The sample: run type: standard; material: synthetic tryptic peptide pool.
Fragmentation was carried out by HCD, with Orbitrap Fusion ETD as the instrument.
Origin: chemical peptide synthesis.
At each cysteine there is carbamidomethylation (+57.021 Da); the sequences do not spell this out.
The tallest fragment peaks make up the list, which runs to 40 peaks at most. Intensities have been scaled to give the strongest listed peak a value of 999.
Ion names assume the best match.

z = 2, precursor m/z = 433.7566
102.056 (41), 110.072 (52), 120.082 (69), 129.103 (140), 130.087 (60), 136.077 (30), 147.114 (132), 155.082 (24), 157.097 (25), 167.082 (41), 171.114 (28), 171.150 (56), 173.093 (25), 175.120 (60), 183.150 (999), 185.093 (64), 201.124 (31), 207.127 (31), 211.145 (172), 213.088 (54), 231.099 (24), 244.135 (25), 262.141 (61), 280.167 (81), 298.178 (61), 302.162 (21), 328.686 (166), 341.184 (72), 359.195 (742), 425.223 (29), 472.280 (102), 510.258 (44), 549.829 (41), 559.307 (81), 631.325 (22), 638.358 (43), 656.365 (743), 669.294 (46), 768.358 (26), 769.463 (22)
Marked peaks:
147.114 → y1 +K
262.141 → y2 +D
359.195 → y3 +P
472.280 → y4 +L
559.307 → y5 +S
656.365 → y6 +P
328.686 → y6 2+
211.145 → b2 +PI
129.103 → y1-H2O
130.087 → y1-NH3
244.135 → y2-H2O
341.184 → y3-H2O
638.358 → y6-H2O
183.150 → a2
157.097 → int. PS-CO
167.082 → int. PS-H2O
185.093 → int. PS
201.124 → int. SL
213.088 → int. PD
280.167 → int. IPS-H2O
298.178 → int. IPS
510.258 → int. PSLPD
Likeliest peptide: PIPSLPDK
How sure: confident
Calculated monoisotopic mass: 865.4909 Da; Mass error: +8.9 ppm; Backbone bonds with an ion: 6 of 7; Observed mass: 865.499 Da; Termini: one end was not made by the enzyme